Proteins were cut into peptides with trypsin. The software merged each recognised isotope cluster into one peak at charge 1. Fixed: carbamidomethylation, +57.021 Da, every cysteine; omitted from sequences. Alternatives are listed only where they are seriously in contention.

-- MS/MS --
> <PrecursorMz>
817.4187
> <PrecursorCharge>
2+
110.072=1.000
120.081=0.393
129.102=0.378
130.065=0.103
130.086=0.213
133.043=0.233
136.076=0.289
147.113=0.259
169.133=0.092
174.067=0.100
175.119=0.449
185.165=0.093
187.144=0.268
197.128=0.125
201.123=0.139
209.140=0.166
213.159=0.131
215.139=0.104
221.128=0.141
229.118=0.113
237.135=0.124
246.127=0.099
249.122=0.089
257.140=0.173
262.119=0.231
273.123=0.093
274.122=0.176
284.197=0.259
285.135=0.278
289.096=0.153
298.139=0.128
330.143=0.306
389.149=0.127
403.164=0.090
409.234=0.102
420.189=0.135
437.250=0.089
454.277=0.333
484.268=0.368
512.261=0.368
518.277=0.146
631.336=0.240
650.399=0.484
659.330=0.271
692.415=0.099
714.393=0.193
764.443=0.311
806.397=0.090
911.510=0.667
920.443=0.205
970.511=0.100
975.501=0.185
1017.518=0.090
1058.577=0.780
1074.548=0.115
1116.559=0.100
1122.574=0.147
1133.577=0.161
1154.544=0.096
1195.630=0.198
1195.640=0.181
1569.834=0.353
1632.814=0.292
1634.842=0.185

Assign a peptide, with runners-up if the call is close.
FGGLHFFNPVPVM[Oxidation]R (confidence 0.99)

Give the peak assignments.
110.072 → immonium H
120.081 → immonium F
175.119 → y1
262.119 → b3
454.277 → y4-CH4SO
484.268 → a5
512.261 → b5
518.277 → y4
631.336 → a6
650.399 → y6-CH4SO
659.330 → b6
714.393 → y6
764.443 → y7-CH4SO
806.397 → b7
911.510 → y8-CH4SO
920.443 → b8
975.501 → y8
1058.577 → y9-CH4SO
1116.559 → b10
1122.574 → y9
1195.640 → y10-CH4SO

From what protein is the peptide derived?
Hydroxyacyl-coenzyme A dehydrogenase, mitochondrial (SFRICE_013294, A0A2H1VFH8, Spodoptera frugiperda), residues 163 to 176; the same sequence is also encoded elsewhere (other genes: 2).